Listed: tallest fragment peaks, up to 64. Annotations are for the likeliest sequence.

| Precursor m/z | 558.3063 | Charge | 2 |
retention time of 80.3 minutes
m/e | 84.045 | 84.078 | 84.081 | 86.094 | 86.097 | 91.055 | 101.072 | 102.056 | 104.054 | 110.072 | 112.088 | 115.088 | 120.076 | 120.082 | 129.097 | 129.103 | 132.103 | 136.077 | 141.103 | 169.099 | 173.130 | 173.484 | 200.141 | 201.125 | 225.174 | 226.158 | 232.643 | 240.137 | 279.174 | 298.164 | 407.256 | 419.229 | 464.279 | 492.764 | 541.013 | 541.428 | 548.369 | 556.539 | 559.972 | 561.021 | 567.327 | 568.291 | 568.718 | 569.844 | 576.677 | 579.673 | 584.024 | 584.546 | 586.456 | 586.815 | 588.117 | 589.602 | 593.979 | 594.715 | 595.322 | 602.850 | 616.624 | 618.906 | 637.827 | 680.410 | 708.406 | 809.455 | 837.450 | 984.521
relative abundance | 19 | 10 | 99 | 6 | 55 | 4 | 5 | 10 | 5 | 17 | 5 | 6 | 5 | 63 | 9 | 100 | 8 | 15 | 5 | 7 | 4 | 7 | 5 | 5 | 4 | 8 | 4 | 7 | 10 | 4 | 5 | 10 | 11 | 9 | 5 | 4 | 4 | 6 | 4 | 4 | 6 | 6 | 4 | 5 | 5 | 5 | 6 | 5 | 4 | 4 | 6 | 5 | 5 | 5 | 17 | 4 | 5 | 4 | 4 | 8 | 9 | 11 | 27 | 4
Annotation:
132.103  y1 +L
279.174  y2 +F
407.256  b3 +RLH
464.279  b4 +G
232.643  b4^2
595.322  b5 +M
298.164  b5^2
708.406  b6 +L
837.450  b7 +E
419.229  b7^2
984.521  b8 +F
492.764  b8^2
567.327  a5
680.410  a6
809.455  a7
84.045  imm E-H2O
86.097  imm L/I
102.056  imm E
104.054  imm M
110.072  imm H
112.088  imm R-NH3
120.082  imm F
Proposed sequence: RLHGMLEFL, probability 99%
Mods: none | Theoretical neutral mass: 1114.5957 Da | Intensity explained: 43% | Bond coverage: 6 of 8 | Source protein: E3 ubiquitin-protein ligase RFWD3 (RFWD3, Q6PCD5) | Position in protein: 129-137 | Neutral mass: 1114.598 Da

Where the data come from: Derived from Homo sapiens. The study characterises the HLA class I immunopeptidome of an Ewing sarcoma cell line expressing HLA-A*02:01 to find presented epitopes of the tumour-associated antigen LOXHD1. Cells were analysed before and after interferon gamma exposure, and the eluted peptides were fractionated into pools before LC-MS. Sample conditions: run type: fraction series; strain: SK-N-MC expressing HLA-A*02:01; material: cells; health: Ewing sarcoma; treatment: interferon gamma; dose: 100 IU/mL; time: 24 h; extract: HLA class I peptides (bb7.2 immunoprecipitation); fraction: 8. No protease step here; the peptides were measured undigested. Fragmentation was carried out by HCD, with Orbitrap Fusion as the instrument.